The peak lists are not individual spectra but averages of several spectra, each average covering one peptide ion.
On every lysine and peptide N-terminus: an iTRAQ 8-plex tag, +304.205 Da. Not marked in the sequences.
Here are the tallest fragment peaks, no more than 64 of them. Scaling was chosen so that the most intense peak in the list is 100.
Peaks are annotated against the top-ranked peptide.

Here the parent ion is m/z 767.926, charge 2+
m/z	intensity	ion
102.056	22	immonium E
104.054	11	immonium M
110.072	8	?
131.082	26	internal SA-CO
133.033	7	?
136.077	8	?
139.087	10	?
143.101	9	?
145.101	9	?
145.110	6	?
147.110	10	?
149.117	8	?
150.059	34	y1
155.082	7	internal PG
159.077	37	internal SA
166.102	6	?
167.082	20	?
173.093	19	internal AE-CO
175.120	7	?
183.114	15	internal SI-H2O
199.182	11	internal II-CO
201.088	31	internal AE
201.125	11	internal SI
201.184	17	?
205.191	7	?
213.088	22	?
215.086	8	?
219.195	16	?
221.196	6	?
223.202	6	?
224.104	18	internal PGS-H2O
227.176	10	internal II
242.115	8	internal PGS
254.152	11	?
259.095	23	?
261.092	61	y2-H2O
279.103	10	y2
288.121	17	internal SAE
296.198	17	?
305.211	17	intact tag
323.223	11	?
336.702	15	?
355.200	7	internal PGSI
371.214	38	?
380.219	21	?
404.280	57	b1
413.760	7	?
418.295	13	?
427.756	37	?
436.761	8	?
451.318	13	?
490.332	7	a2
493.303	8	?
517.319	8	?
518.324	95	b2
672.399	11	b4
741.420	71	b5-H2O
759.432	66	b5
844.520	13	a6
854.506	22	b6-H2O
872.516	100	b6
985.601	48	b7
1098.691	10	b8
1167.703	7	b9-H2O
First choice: VNPGSIILSAEM
Confidence: 0.99
Not ruled out: none in contention
Modifications: only the fixed ones; Calculated monoisotopic mass: 1533.8379 Da; Backbone bonds with an ion: 9 of 11; Order not fixed by the main ion series: P3-G4, S9-A10

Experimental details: Species of origin: Escherichia coli. Acquired with HCD fragmentation.